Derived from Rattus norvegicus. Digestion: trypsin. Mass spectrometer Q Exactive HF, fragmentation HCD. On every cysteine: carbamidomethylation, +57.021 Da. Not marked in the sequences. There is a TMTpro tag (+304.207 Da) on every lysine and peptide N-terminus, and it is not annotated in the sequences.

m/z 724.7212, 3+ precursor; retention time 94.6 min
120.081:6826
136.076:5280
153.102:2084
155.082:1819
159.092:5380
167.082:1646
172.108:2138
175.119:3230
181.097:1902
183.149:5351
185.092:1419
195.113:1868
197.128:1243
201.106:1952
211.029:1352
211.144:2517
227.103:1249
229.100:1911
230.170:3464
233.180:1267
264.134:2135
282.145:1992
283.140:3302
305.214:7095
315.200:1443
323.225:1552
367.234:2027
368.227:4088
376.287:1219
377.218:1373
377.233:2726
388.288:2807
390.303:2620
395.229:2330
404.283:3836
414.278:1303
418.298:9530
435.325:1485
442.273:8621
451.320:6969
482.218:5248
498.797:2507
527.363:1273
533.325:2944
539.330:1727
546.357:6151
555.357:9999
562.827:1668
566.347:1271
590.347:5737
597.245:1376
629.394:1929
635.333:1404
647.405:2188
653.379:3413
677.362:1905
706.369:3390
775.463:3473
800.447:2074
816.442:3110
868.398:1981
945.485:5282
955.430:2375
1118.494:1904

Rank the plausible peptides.
VEGPEEIQWFSDK (very strong)

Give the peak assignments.
- y1, 451.320
- y2, 566.347
- y3, 653.379
- y4, 800.447
- b1, 404.283
- b2, 533.325
- b3, 590.347
- b5, 816.442
- b6, 945.485
- a1, 376.287
- F immonium, 120.081
- W immonium, 159.092
- tag ion, 305.214